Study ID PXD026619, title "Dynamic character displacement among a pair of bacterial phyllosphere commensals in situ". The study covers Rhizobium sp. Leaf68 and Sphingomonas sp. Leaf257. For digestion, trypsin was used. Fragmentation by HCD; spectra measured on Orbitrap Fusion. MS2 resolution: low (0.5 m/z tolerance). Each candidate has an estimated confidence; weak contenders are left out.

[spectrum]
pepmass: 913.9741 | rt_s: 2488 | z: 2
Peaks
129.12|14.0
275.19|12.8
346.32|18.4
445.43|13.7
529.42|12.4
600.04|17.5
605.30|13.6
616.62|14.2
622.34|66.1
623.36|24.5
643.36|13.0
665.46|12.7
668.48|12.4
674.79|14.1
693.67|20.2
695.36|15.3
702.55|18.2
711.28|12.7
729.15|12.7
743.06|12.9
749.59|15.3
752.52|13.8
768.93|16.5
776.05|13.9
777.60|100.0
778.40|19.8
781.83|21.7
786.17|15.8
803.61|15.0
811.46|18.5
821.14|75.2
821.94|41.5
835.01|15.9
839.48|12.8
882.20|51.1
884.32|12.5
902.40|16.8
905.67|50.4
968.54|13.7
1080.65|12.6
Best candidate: ADSPAGTFLQEHQVAKK (99%)
Chemical formula: C80H127N23O26
Theoretical neutral mass: 1825.9323 Da
Intensity explained: 34%
Backbone bonds with an ion: 9 of 16
Measured neutral mass: 1825.934 Da
Stretches of unproven order: A1-D2, P4-A5, G6-T7, L9-Q10, E11-Q13
Labelled peaks:
129.12: y1-18
275.19: y2
346.32: y3
445.43: y4
600.04: b7
693.67: y12^2
729.15: y13^2 or b8-18
777.60: y14^2
821.14: y15^2
839.48: y7
1080.65: y9